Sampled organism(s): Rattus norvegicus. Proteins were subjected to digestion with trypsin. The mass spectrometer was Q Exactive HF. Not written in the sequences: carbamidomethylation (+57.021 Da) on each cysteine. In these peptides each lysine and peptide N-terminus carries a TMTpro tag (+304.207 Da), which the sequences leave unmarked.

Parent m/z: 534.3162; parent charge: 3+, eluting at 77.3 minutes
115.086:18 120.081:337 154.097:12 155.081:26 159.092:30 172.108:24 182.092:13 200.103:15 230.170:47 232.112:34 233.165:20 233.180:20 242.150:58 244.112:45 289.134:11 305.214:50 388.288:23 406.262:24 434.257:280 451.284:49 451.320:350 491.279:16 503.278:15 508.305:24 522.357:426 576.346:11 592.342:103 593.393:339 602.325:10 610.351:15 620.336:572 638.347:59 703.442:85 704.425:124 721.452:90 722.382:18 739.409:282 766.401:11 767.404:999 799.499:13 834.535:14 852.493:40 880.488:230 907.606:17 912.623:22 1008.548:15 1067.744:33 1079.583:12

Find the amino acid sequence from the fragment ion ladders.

For the precursor at m/z 534.3162 in charge state 3+, the neutral mass is 1599.927 Da.

Series: y; read from: C-terminus; start: water plus a proton (19.018):
y1 451.320: +432.302 = K(+304.21)
y2 522.357: +71.037 = A
y3 593.393: +71.036 = A
y4 721.452: +128.059 = Q
y5 834.535: +113.083 = L/I
The last y ion falls 766.40 short of MH+, which corresponds to a stretch of undetermined residues

For the b series, read from the N-terminus and start from a proton (1.007):
b1 434.257: +433.250 = E with the terminal +304.21
b2 620.336: +186.079 = W
b3 767.404: +147.068 = F
b4 880.488: +113.084 = L/I
b5 1008.548: +128.060 = Q
b6 1079.583: +71.035 = A
The gap from the last b ion to the whole peptide (MH+, less water) is 503.34, which corresponds to tentatively A + K(+304.21), order unknown

The peptide that matches is EWFLQAAK, with a calculated mass of 1599.927 Da. Note that the steps do not separate L from I.

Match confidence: 0.99
Labelled peaks:
m/z 767.404: b3
m/z 620.336: b2
m/z 522.357: y2
m/z 451.320: y1
m/z 593.393: y3
m/z 120.081: Imm-F
m/z 739.409: a3
m/z 434.257: b1
m/z 880.488: b4
m/z 704.425: y4-NH3
m/z 592.342: a2
m/z 721.452: y4
m/z 703.442: y4-H2O
m/z 242.150: LQ internal
m/z 305.214: cleaved tag
m/z 852.493: a4
m/z 159.092: Imm-W
m/z 172.108: QA-CO internal
m/z 406.262: a1
m/z 200.103: QA internal
m/z 1008.548: b5
m/z 834.535: y5
m/z 1079.583: b6
m/z 602.325: b2-H2O